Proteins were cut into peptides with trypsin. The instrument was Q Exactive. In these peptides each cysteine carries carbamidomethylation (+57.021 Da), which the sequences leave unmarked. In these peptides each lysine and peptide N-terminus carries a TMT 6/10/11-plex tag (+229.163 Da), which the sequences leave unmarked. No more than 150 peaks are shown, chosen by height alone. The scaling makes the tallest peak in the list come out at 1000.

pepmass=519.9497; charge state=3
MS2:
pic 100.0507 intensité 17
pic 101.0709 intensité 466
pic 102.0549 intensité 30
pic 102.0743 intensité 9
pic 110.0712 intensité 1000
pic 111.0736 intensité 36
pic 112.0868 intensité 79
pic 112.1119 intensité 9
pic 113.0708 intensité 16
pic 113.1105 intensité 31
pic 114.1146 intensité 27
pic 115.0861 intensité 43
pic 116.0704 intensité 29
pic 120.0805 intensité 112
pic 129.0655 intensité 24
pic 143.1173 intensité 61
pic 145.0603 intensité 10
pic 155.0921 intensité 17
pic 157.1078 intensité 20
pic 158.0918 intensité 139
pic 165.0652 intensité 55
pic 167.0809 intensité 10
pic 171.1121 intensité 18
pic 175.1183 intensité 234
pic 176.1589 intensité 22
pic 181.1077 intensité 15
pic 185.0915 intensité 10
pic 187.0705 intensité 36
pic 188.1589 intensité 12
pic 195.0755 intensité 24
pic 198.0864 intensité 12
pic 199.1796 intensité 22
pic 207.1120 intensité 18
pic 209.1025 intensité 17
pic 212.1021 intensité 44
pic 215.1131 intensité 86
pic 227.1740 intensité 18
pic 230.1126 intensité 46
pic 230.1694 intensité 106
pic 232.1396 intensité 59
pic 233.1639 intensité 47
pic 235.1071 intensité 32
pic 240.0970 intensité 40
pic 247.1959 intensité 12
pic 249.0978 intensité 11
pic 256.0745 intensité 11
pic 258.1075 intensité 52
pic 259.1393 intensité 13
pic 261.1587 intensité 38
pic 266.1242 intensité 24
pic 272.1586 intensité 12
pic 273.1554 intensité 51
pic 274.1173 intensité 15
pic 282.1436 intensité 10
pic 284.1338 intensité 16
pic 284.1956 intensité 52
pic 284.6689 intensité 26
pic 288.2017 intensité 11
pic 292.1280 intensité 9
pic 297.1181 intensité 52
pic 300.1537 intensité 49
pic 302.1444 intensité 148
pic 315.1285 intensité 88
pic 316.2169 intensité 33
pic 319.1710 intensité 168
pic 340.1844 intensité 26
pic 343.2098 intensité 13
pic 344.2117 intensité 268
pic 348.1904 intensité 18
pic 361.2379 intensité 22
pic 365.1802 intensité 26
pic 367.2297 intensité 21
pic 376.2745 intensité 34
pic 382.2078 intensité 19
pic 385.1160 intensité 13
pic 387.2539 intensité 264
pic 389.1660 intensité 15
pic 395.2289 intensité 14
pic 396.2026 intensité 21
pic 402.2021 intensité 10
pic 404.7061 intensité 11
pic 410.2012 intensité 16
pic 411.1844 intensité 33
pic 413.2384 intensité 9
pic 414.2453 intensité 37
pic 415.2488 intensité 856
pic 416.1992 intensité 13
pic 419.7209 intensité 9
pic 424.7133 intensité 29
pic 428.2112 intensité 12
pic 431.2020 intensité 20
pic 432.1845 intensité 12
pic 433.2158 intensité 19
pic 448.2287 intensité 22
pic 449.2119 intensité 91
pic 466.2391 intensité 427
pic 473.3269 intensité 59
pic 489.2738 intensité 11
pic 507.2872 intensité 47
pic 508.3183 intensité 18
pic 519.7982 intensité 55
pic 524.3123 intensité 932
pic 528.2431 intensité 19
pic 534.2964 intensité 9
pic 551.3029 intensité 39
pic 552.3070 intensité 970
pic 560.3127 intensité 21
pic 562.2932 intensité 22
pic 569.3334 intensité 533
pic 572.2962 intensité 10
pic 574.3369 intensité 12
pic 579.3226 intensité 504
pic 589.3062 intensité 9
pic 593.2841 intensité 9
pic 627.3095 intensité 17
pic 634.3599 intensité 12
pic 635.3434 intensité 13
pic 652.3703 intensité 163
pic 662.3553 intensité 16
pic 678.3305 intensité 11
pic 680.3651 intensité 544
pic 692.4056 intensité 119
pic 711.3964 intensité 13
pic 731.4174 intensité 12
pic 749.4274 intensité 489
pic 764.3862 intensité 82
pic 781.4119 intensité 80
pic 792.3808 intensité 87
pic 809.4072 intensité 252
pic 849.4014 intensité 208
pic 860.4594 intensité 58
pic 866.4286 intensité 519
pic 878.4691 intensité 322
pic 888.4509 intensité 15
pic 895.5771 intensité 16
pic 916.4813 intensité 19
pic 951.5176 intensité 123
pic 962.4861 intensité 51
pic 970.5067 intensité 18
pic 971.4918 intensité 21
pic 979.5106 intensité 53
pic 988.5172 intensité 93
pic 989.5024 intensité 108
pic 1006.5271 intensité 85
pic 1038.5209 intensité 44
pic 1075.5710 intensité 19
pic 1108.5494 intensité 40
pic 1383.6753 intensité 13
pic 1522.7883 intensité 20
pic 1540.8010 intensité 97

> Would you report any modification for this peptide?
No, nothing to report.

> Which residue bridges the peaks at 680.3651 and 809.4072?
Gap of 129.0421 observed, consistent with residue mass 129.0426 for glutamate (E).

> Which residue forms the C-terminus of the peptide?
Arginine (R)

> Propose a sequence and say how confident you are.
1. NAHQEGIIFSGR - 99%

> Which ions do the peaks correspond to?
  175.12 y1
  232.14 y2
  319.17 y3
  466.24 y4
  579.32 y5
  692.41 y6
  749.43 y7
  878.47 y8
  1006.53 y9
  572.30 y10^2+
  344.21 b1
  415.25 b2
  552.31 b3
  680.37 b4
  809.41 b5
  866.43 b6
  979.51 b7
  157.11 y1-H2O
  158.09 y1-NH3
  215.11 y2-NH3
  302.14 y3-NH3
  448.23 y4-H2O
  449.21 y4-NH3
  562.29 y5-NH3
  731.42 y7-H2O
  860.46 y8-H2O
  988.52 y9-H2O
  989.50 y9-NH3
  534.30 b3-H2O
  662.36 b4-H2O
  792.38 b5-NH3
  396.20 b5-H2O^2+
  849.40 b6-NH3
  424.71 b6-H2O^2+
  962.49 b7-NH3
  1075.57 b8-NH3
  316.22 a1
  387.25 a2
  524.31 a3
  652.37 a4
  781.41 a5
  951.52 a7
  143.12 int(GI-CO)
  145.06 int(SG)
  171.11 int(GI)
  181.11 int(AH-CO)
  187.07 int(EG)
  199.18 int(II-CO)
  207.11 int(FS-CO)
  209.10 int(AH)
  227.17 int(II)
  230.11 int(QE-CO)
  233.16 int(IF-CO)
  235.11 int(FS)
  240.10 int(QE-H2O)
  258.11 int(QE)
  261.16 int(IF)
  266.12 int(HQ)
  274.12 int(FSG-H2O)
  282.14 int(EGI-H2O)
  284.20 int(GII)
  292.13 int(FSG)
  297.12 int(QEG-H2O)
  300.15 int(EGI)
  315.13 int(QEG)
  348.19 int(IFS)
  413.24 int(EGII)
  428.21 int(QEGI)
  101.07 imm(Q)
  102.05 imm(E)
  110.07 imm(H)
  112.09 imm(R-NH3)
  120.08 imm(F)
  230.17 cleaved tag
  102.07 imm(Q) isotope
  111.07 imm(H) isotope

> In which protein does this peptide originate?
Nuclear pore complex protein Nup205 (NEMVEDRAFT_v1g137206, A7SXW2), residues 57 to 68.